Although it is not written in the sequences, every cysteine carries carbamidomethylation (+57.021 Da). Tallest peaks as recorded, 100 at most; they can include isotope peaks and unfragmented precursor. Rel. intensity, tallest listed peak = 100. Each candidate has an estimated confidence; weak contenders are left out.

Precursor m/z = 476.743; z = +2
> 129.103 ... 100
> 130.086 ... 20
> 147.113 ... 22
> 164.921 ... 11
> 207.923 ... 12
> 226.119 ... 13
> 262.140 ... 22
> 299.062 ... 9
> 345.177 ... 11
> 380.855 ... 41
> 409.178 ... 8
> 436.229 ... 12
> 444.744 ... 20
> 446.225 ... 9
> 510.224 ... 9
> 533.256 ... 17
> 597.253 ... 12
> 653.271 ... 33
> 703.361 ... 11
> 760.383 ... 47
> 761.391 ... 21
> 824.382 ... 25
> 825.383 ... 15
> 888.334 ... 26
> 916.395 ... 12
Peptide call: KGGLSTM[+15.9949]DK
Certainty: almost certain, 99%
Other candidates: none in contention
Chemical formula: C38H69N11O15S
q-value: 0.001
Observed mass: 951.471 Da
Order not shown by the fragments: G2-L4
Peak labels: [(129.103, "y1-H2O"), (760.383, "y8-CH4SO"), (824.382, "y8"), (262.140, "y2"), (147.113, "y1"), (761.391, "y8-CH4SO isotope"), (444.744, "precursor-CH4SO++"), (130.086, "y1-NH3"), (533.256, "y5-CH4SO"), (825.383, "y8 isotope"), (226.119, "b3-NH3"), (597.253, "y5"), (345.177, "y3-CH4SO"), (703.361, "y7-CH4SO"), (446.225, "y4-CH4SO"), (510.224, "y4"), (409.178, "y3")]

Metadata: Digestion of the proteins employed trypsin.